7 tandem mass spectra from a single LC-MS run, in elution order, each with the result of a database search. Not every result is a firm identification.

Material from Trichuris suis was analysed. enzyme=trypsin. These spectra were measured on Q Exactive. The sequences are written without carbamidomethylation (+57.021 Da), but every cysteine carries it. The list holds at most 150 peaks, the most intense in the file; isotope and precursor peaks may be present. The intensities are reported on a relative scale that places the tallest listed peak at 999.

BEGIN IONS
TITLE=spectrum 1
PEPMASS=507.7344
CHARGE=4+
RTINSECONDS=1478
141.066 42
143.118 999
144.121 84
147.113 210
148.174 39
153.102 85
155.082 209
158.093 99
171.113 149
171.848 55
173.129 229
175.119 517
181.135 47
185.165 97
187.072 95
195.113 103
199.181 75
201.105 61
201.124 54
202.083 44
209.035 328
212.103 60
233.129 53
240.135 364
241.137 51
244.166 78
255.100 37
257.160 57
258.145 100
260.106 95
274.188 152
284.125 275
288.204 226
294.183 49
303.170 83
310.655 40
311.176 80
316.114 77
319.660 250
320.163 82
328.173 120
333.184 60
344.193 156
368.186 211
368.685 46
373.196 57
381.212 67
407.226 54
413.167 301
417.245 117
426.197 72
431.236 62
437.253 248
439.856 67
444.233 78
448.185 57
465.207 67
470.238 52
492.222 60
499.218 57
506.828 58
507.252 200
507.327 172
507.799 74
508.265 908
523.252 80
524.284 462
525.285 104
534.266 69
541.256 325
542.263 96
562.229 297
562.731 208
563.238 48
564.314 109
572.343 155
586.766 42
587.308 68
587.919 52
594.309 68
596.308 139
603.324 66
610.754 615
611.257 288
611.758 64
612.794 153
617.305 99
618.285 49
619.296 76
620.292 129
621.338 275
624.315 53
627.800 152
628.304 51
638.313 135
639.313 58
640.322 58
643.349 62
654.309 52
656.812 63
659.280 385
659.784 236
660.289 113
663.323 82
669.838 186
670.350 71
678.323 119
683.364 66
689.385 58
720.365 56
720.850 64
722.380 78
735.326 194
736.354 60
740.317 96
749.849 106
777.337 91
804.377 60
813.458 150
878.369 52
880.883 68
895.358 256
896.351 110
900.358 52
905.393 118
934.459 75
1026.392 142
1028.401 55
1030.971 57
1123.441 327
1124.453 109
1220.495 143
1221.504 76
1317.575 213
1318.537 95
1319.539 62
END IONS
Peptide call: GIPGEEKPPPMCGHCSFK (very strong, 99%)
Modified residues: only the fixed ones | Measured neutral mass: 2026.908 Da | Termini: one end was not made by the enzyme
Marked peaks: y(1) at 147.113 | y(2) at 294.183 | y(3) at 381.212 | y(6) at 735.326 | y(7) at 895.358 | y(7)^2+ at 448.185 | y(8) at 1026.392 | y(9) at 1123.441 | y(9)^2+ at 562.229 | y(10) at 1220.495 | y(10)^2+ at 610.754 | y(11)^2+ at 659.280 | y(11)^3+ at 439.856 | y(15)^2+ at 880.883 | y(16)^4+ at 465.207 | b(2) at 171.113 | b(2)-H2O at 153.102 | b(9)-H2O^2+ at 444.233 | a(2) at 143.118 | int. PGE at 284.125 | int. GEE at 316.114 | int. PGEE at 413.167 | int. PGEEKP at 638.313 | a(2) isotope at 144.121 | y(9)^2+ isotope at 562.731 | y(9)^2+ 2nd isotope at 563.238 | y(10)^2+ isotope at 611.257 | y(10)^2+ 2nd isotope at 611.758 | int. PGEEKP isotope at 639.313 | y(11)^2+ isotope at 659.784 | y(11)^2+ 2nd isotope at 660.289 | y(9) isotope at 1124.453 | y(10) isotope at 1221.504

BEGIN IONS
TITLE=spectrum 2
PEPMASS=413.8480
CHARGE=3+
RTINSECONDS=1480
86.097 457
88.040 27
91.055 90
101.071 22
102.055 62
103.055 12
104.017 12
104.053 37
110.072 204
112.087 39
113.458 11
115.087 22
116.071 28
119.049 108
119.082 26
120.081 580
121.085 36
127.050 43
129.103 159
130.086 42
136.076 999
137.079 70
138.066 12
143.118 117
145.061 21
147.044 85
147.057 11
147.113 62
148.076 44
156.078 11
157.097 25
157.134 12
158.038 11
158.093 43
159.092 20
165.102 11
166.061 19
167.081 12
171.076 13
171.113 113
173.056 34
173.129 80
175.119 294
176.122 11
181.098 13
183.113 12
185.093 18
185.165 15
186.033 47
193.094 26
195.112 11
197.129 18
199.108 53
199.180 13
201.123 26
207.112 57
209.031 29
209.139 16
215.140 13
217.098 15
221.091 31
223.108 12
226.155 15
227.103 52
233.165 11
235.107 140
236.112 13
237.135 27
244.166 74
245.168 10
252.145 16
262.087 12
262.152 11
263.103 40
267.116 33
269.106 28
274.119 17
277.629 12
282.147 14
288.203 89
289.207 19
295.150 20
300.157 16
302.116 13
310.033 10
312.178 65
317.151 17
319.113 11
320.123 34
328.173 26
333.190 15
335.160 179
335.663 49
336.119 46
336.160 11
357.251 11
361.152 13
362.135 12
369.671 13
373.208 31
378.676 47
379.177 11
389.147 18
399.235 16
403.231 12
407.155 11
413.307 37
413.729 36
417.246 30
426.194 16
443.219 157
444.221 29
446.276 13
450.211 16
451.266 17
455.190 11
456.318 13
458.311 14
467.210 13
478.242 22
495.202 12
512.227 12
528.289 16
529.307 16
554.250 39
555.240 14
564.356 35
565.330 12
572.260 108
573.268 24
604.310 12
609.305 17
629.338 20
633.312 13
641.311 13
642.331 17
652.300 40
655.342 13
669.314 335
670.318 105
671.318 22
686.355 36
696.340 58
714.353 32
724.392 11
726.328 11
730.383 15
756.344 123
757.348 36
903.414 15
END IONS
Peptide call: YGDFSPEMHR with an M+1 precursor (very strong, 99%)
Modified residues: none | Measured neutral mass: 1238.522 Da (M+1 peak)
Marked peaks: y(1) at 175.119 | y(2) at 312.178 | y(3) at 443.219 | y(4) at 572.260 | y(5) at 669.314 | y(5)^2+ at 335.160 | y(6) at 756.344 | y(6)^2+ at 378.676 | y(7) at 903.414 | b(2) at 221.091 | b(3) at 336.119 | y(1)-NH3 at 158.093 | y(2)-NH3 at 295.150 | y(3)-NH3 at 426.194 | y(4)-H2O at 554.250 | y(4)-NH3 at 555.240 | y(4)-H2O^2+ at 277.629 | y(6)-H2O^2+ at 369.671 | a(2) at 193.094 | int. GD-CO at 145.061 | int. SP-CO at 157.097 | int. SP-H2O at 167.081 | int. GD at 173.056 | int. SP at 185.093 | int. PE-CO at 199.108 | int. FS-CO at 207.112 | int. FS-H2O at 217.098 | int. PE at 227.103 | int. FS at 235.107 | int. DF at 263.103 | int. MH at 269.106 | int. GDF at 320.123 | int. GDFS at 407.155 | int. PEMH at 495.202 | immonium D at 88.040 | immonium E at 102.055 | immonium M at 104.053 | immonium H at 110.072 | immonium R-NH3 at 112.087 | immonium F at 120.081 | immonium Y at 136.076 | immonium F isotope at 121.085 | immonium Y isotope at 137.079 | y(1) isotope at 176.122 | int. FS isotope at 236.112 | y(5)^2+ isotope at 335.663 | y(6)^2+ isotope at 379.177 | y(3) isotope at 444.221 | y(4) isotope at 573.268 | y(5) isotope at 670.318 | y(5) 2nd isotope at 671.318 | y(6) isotope at 757.348

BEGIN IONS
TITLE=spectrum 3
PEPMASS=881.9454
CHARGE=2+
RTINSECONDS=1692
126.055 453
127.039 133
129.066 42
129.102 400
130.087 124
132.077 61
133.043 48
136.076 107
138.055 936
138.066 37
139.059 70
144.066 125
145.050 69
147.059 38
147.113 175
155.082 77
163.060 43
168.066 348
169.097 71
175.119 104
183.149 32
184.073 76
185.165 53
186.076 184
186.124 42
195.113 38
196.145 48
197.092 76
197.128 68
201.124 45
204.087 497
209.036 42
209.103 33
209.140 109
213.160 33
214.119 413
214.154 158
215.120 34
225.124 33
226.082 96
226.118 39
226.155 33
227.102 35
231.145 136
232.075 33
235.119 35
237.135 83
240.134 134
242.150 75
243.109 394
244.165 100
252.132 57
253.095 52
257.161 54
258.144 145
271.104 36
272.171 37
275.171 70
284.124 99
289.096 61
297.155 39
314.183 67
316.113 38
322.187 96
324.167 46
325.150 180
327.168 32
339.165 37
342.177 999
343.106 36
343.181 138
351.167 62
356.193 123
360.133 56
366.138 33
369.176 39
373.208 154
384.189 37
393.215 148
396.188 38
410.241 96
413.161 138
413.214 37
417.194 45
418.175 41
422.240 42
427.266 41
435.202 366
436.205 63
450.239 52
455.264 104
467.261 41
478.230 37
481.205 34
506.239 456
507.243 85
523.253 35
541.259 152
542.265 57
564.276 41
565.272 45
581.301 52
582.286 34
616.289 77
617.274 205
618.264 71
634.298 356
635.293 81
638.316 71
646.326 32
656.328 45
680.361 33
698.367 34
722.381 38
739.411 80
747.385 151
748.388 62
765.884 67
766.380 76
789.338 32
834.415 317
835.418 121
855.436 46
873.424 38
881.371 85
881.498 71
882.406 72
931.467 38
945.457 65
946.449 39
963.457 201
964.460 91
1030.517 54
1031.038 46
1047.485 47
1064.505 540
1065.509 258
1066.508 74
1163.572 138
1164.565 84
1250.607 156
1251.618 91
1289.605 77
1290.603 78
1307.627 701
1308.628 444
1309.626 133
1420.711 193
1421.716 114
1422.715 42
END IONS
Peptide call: VNQIGSVTESIQACQK with an M+1 precursor (very strong, 99%)
Modified residues: only the fixed ones | Measured neutral mass: 1761.876 Da (M+1 peak)
Marked peaks: y(1) at 147.113 | y(2) at 275.171 | y(3) at 435.202 | y(4) at 506.239 | y(5) at 634.298 | y(6) at 747.385 | y(7) at 834.415 | y(8) at 963.457 | y(9) at 1064.505 | y(10) at 1163.572 | y(10)^2+ at 582.286 | y(11) at 1250.607 | y(12) at 1307.627 | y(13) at 1420.711 | b(2) at 214.119 | b(3) at 342.177 | b(4) at 455.264 | y(1)-H2O at 129.102 | y(1)-NH3 at 130.087 | y(2)-H2O at 257.161 | y(2)-NH3 at 258.144 | y(3)-H2O at 417.194 | y(3)-NH3 at 418.175 | y(5)-NH3 at 617.274 | y(9)-NH3 at 1047.485 | y(12)-H2O at 1289.605 | y(12)-NH3 at 1290.603 | y(14)-H2O^2+ at 765.884 | y(14)-NH3^2+ at 766.380 | b(2)-NH3 at 197.092 | b(3)-H2O at 324.167 | b(3)-NH3 at 325.150 | b(6)-H2O at 581.301 | a(2) at 186.124 | a(3) at 314.183 | a(4) at 427.266 | int. VT at 201.124 | int. QI-CO at 214.154 | int. AC at 232.075 | int. QI at 242.150 | int. NQ at 243.109 | int. CQ at 289.096 | int. NQI at 356.193 | int. QAC at 360.133 | int. NQIG at 413.214 | immonium C(cam) at 133.043 | b(2) isotope at 215.120 | b(3) isotope at 343.181 | y(3) isotope at 436.205 | y(4) isotope at 507.243 | y(6) isotope at 748.388 | y(7) isotope at 835.418 | y(8) isotope at 964.460 | y(9) isotope at 1065.509 | y(9) 2nd isotope at 1066.508 | y(10) isotope at 1164.565 | y(11) isotope at 1251.618 | y(12) isotope at 1308.628 | y(12) 2nd isotope at 1309.626 | y(13) isotope at 1421.716 | y(13) 2nd isotope at 1422.715

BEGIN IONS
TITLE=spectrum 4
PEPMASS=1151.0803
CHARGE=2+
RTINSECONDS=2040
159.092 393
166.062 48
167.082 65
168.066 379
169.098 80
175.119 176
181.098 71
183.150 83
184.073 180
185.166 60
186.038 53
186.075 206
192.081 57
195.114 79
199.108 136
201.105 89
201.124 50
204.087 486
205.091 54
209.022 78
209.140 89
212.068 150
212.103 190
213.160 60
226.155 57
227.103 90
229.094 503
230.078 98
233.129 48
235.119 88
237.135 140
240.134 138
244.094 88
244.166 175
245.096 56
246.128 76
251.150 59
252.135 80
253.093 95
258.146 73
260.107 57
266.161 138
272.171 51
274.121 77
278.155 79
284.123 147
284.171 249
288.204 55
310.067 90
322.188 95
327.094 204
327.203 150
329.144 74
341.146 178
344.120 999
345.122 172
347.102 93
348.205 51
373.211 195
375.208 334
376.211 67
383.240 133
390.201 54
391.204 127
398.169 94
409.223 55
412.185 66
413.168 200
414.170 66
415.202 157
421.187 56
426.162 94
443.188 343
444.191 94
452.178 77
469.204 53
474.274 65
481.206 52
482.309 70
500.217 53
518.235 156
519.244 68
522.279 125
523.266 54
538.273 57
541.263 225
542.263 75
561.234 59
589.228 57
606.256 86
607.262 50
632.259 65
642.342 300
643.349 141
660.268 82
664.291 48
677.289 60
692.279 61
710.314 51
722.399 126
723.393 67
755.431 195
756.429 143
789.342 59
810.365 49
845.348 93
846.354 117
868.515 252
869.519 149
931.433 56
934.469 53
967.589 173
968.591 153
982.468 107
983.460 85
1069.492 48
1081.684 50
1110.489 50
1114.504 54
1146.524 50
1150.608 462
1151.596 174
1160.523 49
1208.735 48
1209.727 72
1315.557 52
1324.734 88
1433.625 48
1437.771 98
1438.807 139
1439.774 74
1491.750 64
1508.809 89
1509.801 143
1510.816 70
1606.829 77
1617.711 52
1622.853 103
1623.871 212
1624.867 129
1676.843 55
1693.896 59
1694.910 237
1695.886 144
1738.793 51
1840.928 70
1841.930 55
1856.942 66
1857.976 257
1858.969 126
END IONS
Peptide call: NNDVYANANDQ(deam)IVLLCVVHK with an M+1 precursor (weak, 60%); else NNDVYANAN(deam)DQIVLLCVVHK with an M+1 precursor (very weak, 15%); else NNDVYANANDQIVLLCVVHK with an M+2 precursor (very weak, 10%)
Deamidation and a 13C precursor both add about 1 Da.
Protein match: Ig-like domain-containing protein (M513_06933, A0A085M4S4) | Species: Trichuris suis | Measured neutral mass: 2300.146 Da (M+1 peak)
Marked peaks (first sequence): y(2) at 284.171 | y(3) at 383.240 | y(4) at 482.309 | y(5) at 642.342 | y(6) at 755.431 | y(7) at 868.515 | y(8) at 967.589 | y(10) at 1209.727 | y(11) at 1324.734 | y(13) at 1509.801 | y(14) at 1623.871 | y(15) at 1694.910 | y(16) at 1857.976 | b(2) at 229.094 | b(3) at 344.120 | b(4) at 443.188 | b(5) at 606.256 | b(6) at 677.289 | y(2)-H2O at 266.161 | y(14)-NH3 at 1606.829 | y(16)-NH3 at 1840.928 | b(2)-NH3 at 212.068 | b(3)-NH3 at 327.094 | b(4)-NH3 at 426.162 | b(5)-NH3 at 589.228 | b(6)-NH3 at 660.268 | b(8)-NH3 at 845.348 | b(12)-H2O at 1315.557 | int. NDV at 329.144 | b(3) isotope at 345.122 | b(4) isotope at 444.191 | b(5) isotope at 607.262 | y(5) isotope at 643.349 | y(6) isotope at 756.429 | b(8)-NH3 isotope at 846.354 | y(7) isotope at 869.519 | y(8) isotope at 968.591 | y(13) isotope at 1510.816 | y(14) isotope at 1624.867 | y(16)-NH3 isotope at 1841.930 | y(16) isotope at 1858.969

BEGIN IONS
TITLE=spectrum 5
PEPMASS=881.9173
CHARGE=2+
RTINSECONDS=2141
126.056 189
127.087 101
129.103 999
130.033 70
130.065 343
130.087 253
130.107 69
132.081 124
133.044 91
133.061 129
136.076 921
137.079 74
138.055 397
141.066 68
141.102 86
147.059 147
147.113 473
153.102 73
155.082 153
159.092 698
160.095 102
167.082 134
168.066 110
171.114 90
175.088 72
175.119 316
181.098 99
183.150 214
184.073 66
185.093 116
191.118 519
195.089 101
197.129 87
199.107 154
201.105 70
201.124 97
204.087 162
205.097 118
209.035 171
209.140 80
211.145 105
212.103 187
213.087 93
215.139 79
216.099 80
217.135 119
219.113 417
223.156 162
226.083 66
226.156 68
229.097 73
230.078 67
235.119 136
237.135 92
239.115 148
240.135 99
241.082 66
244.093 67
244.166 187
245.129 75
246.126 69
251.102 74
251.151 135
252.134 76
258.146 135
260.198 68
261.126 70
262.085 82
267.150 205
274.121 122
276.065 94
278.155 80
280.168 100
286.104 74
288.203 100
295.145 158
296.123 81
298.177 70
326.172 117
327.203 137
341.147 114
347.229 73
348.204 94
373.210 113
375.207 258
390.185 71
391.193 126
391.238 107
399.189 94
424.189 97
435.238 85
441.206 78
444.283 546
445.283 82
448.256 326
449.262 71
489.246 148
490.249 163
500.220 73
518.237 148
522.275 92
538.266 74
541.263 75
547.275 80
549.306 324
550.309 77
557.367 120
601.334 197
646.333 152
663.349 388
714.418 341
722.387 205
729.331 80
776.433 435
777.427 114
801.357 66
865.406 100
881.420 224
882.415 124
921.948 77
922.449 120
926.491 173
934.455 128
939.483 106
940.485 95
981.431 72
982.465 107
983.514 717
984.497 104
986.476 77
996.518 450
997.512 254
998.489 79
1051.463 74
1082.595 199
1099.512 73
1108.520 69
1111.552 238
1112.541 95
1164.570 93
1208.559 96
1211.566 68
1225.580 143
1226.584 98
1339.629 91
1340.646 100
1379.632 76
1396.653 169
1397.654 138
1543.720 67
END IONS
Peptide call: AFFGNNDGYLNTGPFK with an M+1 precursor (very strong, 99%)
Modified residues: none | Protein match: Apple domain-containing protein (M513_05625, A0A085M8H3) | Species: Trichuris suis | Measured neutral mass: 1761.820 Da (M+1 peak)
Marked peaks: y(1) at 147.113 | y(3) at 391.238 | y(4) at 448.256 | y(5) at 549.306 | y(6) at 663.349 | y(7) at 776.433 | y(9) at 996.518 | y(10) at 1111.552 | y(11) at 1225.580 | y(12) at 1339.629 | y(13) at 1396.653 | y(14) at 1543.720 | b(2) at 219.113 | y(1)-H2O at 129.103 | y(1)-NH3 at 130.087 | y(9)-NH3^2+ at 490.249 | y(10)-H2O^2+ at 547.275 | y(11)-NH3 at 1208.559 | y(13)-NH3 at 1379.632 | b(2)-H2O at 201.105 | a(2) at 191.118 | prec^2+ at 881.420 | immonium Y at 136.076 | immonium Y isotope at 137.079 | y(4) isotope at 449.262 | y(5) isotope at 550.309 | y(11) isotope at 1226.584 | y(13) isotope at 1397.654

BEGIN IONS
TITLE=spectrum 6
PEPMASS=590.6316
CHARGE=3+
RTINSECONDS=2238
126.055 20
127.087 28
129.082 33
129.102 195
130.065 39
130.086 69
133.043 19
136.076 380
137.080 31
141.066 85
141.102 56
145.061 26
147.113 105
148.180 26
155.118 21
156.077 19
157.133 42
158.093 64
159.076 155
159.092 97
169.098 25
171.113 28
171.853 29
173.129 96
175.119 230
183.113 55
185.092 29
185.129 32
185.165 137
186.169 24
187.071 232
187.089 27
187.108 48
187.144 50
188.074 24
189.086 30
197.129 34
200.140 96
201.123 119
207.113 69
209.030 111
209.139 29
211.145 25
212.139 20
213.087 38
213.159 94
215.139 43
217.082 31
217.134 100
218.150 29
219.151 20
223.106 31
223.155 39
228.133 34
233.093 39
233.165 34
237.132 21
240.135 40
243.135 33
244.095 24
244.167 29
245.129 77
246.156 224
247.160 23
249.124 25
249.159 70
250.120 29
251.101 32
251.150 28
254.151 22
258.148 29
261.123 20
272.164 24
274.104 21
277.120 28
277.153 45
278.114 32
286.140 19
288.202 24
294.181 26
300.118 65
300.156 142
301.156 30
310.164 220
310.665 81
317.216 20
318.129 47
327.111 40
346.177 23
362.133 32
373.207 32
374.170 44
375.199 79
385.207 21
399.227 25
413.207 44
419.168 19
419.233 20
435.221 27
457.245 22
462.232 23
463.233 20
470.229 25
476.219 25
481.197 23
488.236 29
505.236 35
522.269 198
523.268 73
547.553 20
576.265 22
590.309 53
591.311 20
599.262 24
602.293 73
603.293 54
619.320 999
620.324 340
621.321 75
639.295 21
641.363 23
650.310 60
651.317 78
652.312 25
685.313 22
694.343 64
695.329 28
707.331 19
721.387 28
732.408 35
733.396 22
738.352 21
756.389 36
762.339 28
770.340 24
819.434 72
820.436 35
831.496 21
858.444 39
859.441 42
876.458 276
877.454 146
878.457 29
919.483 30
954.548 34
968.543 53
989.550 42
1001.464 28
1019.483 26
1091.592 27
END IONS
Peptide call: GELYSETLGSLPFEAR with an M+1 precursor (very strong, 99%)
Modified residues: none | Measured neutral mass: 1768.873 Da (M+1 peak)
Marked peaks: y(1) at 175.119 | y(2) at 246.156 | y(3) at 375.199 | y(4) at 522.269 | y(5) at 619.320 | y(5)^2+ at 310.164 | y(6) at 732.408 | y(7) at 819.434 | y(8) at 876.458 | y(9) at 989.550 | b(2) at 187.071 | b(3) at 300.156 | y(1)-NH3 at 158.093 | y(4)-NH3 at 505.236 | y(5)-NH3 at 602.293 | y(8)-H2O at 858.444 | b(7)-H2O at 762.339 | a(2) at 159.076 | a(3) at 272.164 | int. GS at 145.061 | int. LG at 171.113 | int. SL-CO at 173.129 | int. SL-H2O at 183.113 | int. TL-CO at 187.144 | int. SE-CO at 189.086 | int. TL-H2O at 197.129 | int. SL at 201.123 | int. LP at 211.145 | int. TL at 215.139 | int. SE at 217.082 | int. PF-CO at 217.134 | int. YS-CO at 223.106 | int. YS-H2O at 233.093 | int. LGS-H2O at 240.135 | int. EL at 243.135 | int. PF at 245.129 | int. FE-CO at 249.124 | int. LY-CO at 249.159 | int. YS at 251.101 | int. LGS at 258.148 | int. FE at 277.120 | int. LY at 277.153 | int. SET-H2O at 300.118 | int. SET at 318.129 | int. PFE at 374.170 | immonium Y at 136.076 | immonium Y isotope at 137.080 | y(2) isotope at 247.160 | b(3) isotope at 301.156 | y(5)^2+ isotope at 310.665 | y(4) isotope at 523.268 | y(5)-NH3 isotope at 603.293 | y(5) isotope at 620.324 | y(5) 2nd isotope at 621.321 | y(7) isotope at 820.436 | y(8)-H2O isotope at 859.441

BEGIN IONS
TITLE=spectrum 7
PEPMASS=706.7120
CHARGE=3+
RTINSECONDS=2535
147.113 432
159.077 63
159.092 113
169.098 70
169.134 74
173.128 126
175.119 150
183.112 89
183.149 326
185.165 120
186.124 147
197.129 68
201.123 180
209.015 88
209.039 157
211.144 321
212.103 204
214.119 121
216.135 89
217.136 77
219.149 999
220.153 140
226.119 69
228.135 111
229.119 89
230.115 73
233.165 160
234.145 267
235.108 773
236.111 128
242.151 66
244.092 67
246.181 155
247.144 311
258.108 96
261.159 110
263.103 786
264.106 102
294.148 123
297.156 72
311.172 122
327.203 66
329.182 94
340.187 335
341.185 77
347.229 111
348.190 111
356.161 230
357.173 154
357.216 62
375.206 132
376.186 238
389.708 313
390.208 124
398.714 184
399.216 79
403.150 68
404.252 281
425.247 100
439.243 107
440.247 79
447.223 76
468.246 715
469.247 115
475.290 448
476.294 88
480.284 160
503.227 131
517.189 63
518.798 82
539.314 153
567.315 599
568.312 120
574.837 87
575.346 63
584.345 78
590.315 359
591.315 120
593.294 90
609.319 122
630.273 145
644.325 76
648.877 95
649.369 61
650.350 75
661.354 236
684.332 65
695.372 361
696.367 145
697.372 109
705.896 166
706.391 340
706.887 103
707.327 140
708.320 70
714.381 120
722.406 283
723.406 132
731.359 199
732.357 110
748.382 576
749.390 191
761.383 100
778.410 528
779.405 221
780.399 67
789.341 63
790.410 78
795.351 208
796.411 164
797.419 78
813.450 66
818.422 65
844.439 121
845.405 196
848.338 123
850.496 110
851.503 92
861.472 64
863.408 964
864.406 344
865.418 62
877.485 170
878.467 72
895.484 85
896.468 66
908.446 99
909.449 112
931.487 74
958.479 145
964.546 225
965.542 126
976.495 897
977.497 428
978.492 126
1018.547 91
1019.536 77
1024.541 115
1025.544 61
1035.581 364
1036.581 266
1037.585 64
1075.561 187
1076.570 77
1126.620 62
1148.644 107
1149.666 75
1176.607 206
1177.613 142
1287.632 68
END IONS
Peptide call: FVPLEQVQTVLDSADAGLSK with an M+1 precursor (very strong, 99%)
Modified residues: none | Measured neutral mass: 2117.114 Da (M+1 peak)
Marked peaks: y(1) at 147.113 | y(2) at 234.145 | y(3) at 347.229 | y(4) at 404.252 | y(5) at 475.290 | y(6) at 590.315 | y(7) at 661.354 | y(8) at 748.382 | y(9) at 863.408 | y(10) at 976.495 | y(11) at 1075.561 | y(12) at 1176.607 | b(2) at 247.144 | b(6) at 714.381 | b(7) at 813.450 | y(2)-H2O at 216.135 | y(7)-NH3 at 644.325 | y(8)-NH3 at 731.359 | y(9)-H2O at 845.405 | y(10)-H2O at 958.479 | y(13)-NH3 at 1287.632 | y(17)-H2O^2+ at 878.467 | b(6)-H2O at 696.367 | b(9)-H2O at 1024.541 | a(2) at 219.149 | int. AGL at 242.151 | int. DAG at 244.092 | int. ADA at 258.108 | int. VQT-H2O at 311.172 | int. VQT at 329.182 | int. PLE at 340.187 | int. PLEQ at 468.246 | int. PLEQV at 567.315 | int. PLEQVQ at 695.372 | a(2) isotope at 220.153 | int. PLEQ isotope at 469.247 | y(5) isotope at 476.294 | y(6) isotope at 591.315 | b(6)-H2O isotope at 697.372 | y(8)-NH3 isotope at 732.357 | y(8) isotope at 749.390 | y(9) isotope at 864.406 | y(10) isotope at 977.497 | b(9)-H2O isotope at 1025.544 | y(11) isotope at 1076.570 | y(12) isotope at 1177.613